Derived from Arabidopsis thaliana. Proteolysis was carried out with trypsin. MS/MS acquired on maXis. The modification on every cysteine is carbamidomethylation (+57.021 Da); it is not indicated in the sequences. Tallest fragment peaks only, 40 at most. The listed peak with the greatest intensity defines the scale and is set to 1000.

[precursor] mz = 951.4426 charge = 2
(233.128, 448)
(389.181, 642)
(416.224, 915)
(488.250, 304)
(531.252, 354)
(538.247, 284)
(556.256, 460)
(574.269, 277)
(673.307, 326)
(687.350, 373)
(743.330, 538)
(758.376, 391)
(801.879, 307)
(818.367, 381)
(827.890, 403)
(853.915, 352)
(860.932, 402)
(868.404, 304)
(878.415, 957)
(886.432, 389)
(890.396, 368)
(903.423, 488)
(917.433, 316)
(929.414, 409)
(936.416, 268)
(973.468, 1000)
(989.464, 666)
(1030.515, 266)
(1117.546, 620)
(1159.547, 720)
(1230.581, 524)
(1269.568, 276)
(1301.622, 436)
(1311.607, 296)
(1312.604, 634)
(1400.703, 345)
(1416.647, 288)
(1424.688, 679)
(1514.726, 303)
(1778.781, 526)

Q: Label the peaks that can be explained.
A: 973.468: y9+, 416.224: y4+, 1159.547: y10+, 743.330: b7+, 1230.581: y11+, 1301.622: y12+, 929.414: b8+, 758.376: y7+, 886.432: y8+, 531.252: y5+, 1416.647: y13+

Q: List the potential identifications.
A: AVEWDAAWSQNLDPSGR (99%)

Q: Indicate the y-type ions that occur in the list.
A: y4, y5, y7, y8, y9, y10, y11, y12 and y13.

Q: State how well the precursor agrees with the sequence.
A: Calculated m/z: 951.4425; error: +0.1 ppm.

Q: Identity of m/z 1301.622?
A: Peak at m/z 1301.622, assigned y12+: the last 12 residues (AAWSQNLDPSGR), charge 1+.

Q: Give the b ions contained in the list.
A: b7 and b8.